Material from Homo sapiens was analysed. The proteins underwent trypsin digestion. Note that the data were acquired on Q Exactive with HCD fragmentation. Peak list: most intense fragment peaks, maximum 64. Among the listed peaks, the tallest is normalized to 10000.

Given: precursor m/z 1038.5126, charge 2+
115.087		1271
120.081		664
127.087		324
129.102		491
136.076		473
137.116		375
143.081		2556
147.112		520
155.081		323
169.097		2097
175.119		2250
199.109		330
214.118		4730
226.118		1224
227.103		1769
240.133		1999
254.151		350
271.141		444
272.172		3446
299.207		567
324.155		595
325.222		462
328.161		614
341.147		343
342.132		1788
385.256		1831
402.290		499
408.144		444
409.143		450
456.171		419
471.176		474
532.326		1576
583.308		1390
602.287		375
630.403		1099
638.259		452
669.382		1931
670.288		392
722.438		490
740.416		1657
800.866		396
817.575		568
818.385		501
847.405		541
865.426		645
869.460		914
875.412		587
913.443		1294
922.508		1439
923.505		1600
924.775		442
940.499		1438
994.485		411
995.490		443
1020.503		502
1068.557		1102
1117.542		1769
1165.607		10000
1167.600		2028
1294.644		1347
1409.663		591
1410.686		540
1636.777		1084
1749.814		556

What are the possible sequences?
AAALGGPEDEPGAAEAHFLPR - 0.99

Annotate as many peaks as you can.
y1+	175.119
y2+	272.172
y3+	385.256
y4+	532.326
y5+	669.382
y6+	740.416
y7+	869.460
y8+	940.499
y10+	1068.557
y11+	1165.607
y11++	583.308
y12+	1294.644
y15++	818.385
y17+	1749.814
y17++	875.412
b2+	143.081
b3+	214.118
y20-NH3++	994.485
a2+	115.087
int. GP-CO	127.087
int. GP	155.081
int. PE-CO	199.109
int. PGA	226.118
int. PE	227.103
int. GGPE	341.147
int. PED	342.132
F immonium	120.081